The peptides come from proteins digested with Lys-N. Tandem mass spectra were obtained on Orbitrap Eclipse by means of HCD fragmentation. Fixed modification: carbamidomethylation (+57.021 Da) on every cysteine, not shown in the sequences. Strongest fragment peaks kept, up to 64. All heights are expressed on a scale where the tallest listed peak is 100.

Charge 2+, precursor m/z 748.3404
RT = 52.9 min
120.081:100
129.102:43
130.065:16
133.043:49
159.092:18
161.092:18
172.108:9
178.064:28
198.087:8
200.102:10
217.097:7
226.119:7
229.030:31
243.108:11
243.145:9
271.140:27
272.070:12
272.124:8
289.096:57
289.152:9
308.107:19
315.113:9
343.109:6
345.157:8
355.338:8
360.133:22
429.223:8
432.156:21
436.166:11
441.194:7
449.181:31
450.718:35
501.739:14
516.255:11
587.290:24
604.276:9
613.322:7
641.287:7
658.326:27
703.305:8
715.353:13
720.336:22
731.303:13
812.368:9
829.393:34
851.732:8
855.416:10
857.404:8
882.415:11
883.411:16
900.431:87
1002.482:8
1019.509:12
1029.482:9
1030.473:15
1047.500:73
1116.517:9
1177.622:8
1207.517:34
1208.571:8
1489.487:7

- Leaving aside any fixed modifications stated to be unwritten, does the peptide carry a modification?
  No, nothing to report.

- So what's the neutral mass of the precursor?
  1494.666 Da, the result of (m/z minus 1.00728) times 2.

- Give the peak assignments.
  120.081 immonium F; 133.043 immonium C(cam); 159.092 immonium W; 161.092 y2; 172.108 int QA-CO; 200.102 int QA; 226.119 b2-NH3; 243.108 int AGN; 243.145 b2; 271.140 y3-H2O; 272.124 y3-NH3; 289.096 int CQ; 289.152 y3; 308.107 int FC; 345.157 int WSA; 360.133 int CQA; 429.223 b3; 432.156 y4-NH3; 436.166 int FCQ; 449.181 y4; 450.718 b9++; 516.255 b4; 587.290 b5; 658.326 b6; 715.353 b7; 812.368 b8-NH3; 829.393 b8; 882.415 b9-H2O; 883.411 b9-NH3; 900.431 b9; 1019.509 a10; 1029.482 b10-H2O; 1030.473 b10-NH3; 1047.500 b10; 1207.517 b11

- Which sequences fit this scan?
  KNWSAAGNAFCQAA (0.99)

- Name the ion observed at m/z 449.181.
  Ion: y4. m/z: 449.181. Corresponds to the last 4 residues (CQAA), charge 1+.